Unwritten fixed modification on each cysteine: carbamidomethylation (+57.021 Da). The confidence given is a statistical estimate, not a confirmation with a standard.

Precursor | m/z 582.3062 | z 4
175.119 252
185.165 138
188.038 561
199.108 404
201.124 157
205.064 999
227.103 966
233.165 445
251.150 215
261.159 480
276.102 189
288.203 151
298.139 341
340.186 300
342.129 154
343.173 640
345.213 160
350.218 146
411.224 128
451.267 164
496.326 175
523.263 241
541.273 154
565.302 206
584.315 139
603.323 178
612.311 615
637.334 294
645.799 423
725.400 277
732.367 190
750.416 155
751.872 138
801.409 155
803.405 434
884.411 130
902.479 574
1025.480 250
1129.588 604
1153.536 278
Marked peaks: 175.12 y1, 288.20 y2, 451.27 y3, 637.33 y5, 750.42 y6, 1025.48 y8, 1153.54 y9, 645.80 y10^2, 751.87 y12^2, 801.41 y13^2, 343.17 b3, 541.27 b5, 612.31 b6, 725.40 b7, 523.26 b5-H2O, 584.32 a6, 350.22 int. VLH
Plausible peptides:
- RADPTALVVLHQCDLGEYLR [confident]
Precursor error: +2.5 ppm
Explained intensity: 35%
Bonds covered: 13 of 19
Protein match: 60S ribosome subunit biogenesis protein NIP7 homolog (C43E11.9, P91154)
Observed mass: 2325.196 Da

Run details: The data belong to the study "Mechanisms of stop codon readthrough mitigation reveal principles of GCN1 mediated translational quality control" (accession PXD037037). Species listed for the study: Caenorhabditis elegans and Homo sapiens. Digest: trypsin. The measurements used Q Exactive HF as the mass spectrometer and HCD for fragmentation.